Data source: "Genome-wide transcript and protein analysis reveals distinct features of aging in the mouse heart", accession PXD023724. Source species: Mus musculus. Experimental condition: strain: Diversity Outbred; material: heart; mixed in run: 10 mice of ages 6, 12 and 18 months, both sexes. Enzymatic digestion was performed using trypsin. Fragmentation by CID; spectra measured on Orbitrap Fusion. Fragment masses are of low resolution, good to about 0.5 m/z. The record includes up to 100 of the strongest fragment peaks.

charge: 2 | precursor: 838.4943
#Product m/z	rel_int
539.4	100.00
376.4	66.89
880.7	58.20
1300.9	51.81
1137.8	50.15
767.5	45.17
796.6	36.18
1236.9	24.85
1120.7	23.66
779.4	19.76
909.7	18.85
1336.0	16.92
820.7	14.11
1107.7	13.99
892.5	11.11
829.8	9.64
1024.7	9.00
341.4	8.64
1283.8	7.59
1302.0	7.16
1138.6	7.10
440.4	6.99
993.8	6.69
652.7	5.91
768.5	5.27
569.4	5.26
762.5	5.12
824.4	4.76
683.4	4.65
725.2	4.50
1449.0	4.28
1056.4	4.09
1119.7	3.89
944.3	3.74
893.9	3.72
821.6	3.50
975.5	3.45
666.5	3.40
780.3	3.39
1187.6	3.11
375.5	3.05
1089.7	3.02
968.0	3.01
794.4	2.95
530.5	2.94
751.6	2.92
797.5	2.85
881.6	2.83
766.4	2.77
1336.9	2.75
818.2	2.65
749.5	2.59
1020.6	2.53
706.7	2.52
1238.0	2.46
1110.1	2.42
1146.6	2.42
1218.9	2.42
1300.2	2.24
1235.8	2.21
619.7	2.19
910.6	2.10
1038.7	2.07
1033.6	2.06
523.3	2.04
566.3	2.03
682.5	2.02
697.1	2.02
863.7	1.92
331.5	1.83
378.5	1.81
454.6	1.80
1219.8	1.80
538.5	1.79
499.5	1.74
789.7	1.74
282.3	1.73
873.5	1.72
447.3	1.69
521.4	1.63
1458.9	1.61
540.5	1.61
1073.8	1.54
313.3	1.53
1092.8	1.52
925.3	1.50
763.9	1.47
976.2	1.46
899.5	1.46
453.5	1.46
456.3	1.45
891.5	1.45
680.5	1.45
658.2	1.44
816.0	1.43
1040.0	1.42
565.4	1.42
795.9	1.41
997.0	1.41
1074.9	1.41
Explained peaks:
b3 341.4
y1 376.4
b4 440.4
y2 539.4
y2 isotope 540.5
b5 569.4
y3 652.7
b6-NH3 666.5
b6 683.4
y10++ 725.2
y4-H2O 749.5
y4 767.5
y4 isotope 768.5
b7-NH3 779.4
b7-NH3 isotope 780.3
b7 796.6
b7 isotope 797.5
precursor-H2O++ 829.8
y5 880.7
y5 isotope 881.6
b8 909.7
b8 isotope 910.6
y6 993.8
b9 1024.7
y7 1107.7
b10-H2O 1119.7
b10-NH3 1120.7
b10 1137.8
b10 isotope 1138.6
y8-H2O 1218.9
y8 1236.9
y8 isotope 1238.0
b11-NH3 1283.8
b11 1300.9
b11 isotope 1302.0
y9 1336.0
y9 isotope 1336.9
y10 1449.0
Proposed peptide: NLLVENIIDIYK(tmt), almost certain
Elemental formula: C75[13C]4H131N16[15N]O22 | Mass error: -1.1 ppm | Matched intensity: 80% | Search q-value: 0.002 | Precursor neutral mass: 1674.974 Da